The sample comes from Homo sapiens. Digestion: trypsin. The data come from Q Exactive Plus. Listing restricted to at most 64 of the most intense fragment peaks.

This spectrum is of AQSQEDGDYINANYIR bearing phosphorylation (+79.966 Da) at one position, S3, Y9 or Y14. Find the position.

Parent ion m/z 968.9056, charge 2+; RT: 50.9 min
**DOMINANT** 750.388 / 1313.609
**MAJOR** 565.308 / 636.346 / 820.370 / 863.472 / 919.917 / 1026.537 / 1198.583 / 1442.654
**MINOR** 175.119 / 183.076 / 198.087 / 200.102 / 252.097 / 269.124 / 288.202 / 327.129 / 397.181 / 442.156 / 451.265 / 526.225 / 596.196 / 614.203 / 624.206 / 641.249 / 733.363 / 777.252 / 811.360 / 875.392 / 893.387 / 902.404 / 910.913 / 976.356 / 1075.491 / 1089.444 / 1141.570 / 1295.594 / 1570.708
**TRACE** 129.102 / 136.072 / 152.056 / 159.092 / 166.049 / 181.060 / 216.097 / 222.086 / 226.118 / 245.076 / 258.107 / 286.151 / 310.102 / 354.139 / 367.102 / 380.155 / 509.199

Placement on S3 fits y8 at 1026.537, y10 at 1198.583 and y11 at 1313.609; placement on Y9 does not. Take y6 at 750.388, y10 at 1198.583 and y11 at 1313.609: this evidence fits S3 and not Y14. The site of modification is S3; the peptide is AQS[+79.9663]QEDGDYINANYIR.

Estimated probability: 99%
Peak annotations:
m/z 175.119: y1
m/z 183.076: b2-NH3
m/z 200.102: b2
m/z 245.076: internal-ED
m/z 258.107: internal-QE
m/z 269.124: b3-H3PO4
m/z 288.202: y2
m/z 367.102: b3
m/z 397.181: b4-H3PO4
m/z 451.265: y3
m/z 526.225: b5-H3PO4
m/z 565.308: y4
m/z 624.206: b5
m/z 636.346: y5
m/z 641.249: b6-H3PO4
m/z 733.363: y6-NH3
m/z 750.388: y6
m/z 820.370: y14-H3PO4++
m/z 863.472: y7
m/z 919.917: precursor-H3PO4++
m/z 976.356: b9-H3PO4
m/z 1026.537: y8
m/z 1089.444: b10-H3PO4
m/z 1141.570: y9
m/z 1198.583: y10
m/z 1295.594: y11-H2O
m/z 1313.609: y11
m/z 1442.654: y12
m/z 1570.708: y13